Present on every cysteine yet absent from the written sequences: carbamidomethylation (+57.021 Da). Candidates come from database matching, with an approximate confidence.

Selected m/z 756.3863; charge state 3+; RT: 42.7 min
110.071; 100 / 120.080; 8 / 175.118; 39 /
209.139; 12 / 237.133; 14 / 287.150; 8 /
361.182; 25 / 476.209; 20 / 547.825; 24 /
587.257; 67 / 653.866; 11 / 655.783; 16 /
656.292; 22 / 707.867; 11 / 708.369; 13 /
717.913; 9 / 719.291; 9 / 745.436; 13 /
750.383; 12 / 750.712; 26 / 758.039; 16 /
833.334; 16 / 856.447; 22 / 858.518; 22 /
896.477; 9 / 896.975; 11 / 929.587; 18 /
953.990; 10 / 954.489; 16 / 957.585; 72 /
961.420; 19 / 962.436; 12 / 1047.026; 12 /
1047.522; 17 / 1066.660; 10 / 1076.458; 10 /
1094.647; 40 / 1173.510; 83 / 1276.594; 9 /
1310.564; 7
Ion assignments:
- y(1), 175.118
- y(3), 361.182
- y(4), 476.209
- y(6), 719.291
- y(7), 833.334
- y(9), 1076.458
- y(10), 1173.510
- y(10)^2, 587.257
- y(11), 1310.564
- y(11)^2, 655.783
- b(6), 745.436
- b(7), 858.518
- b(8), 957.585
- b(9), 1094.647
- b(9)^2, 547.825
- b(11)^2, 653.866
- b(12)^2, 717.913
- b(15)^2, 896.477
- b(16)^2, 953.990
- b(18)^2, 1047.026
- b(2)-NH3, 287.150
- a(8), 929.587
- parent-H2O^3, 750.383
- parent-NH3^3, 750.712
- int. VH-CO, 209.139
- int. VH, 237.133
- imm(H), 110.071
- imm(F), 120.080
- b(15)^2+i, 896.975
- b(16)^2+i, 954.489
- b(18)^2+i, 1047.522
Peptide call: FRQLSILVHPDKNQDDADR
Confidence: 0.99
Modified residues: none | Calculated mass: 2266.1454 Da | Explained intensity: 85% | Bond coverage: 11 of 18 | Organism: Homo sapiens | Measured neutral mass: 2266.137 Da | Order not fixed by the main ion series: F1-I6, Q14-D15, A17-D18

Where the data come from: Source organism: Homo sapiens. Recorded for this sample: extract: whole proteome; method: triplex SILAC (light/medium/heavy), basic reversed-phase fractionation, Q Exactive; silac mix: light lenalidomide 1 uM, medium lenalidomide 10 uM, heavy DMSO; fraction: 17. Digested with trypsin. The method of fragmentation was HCD.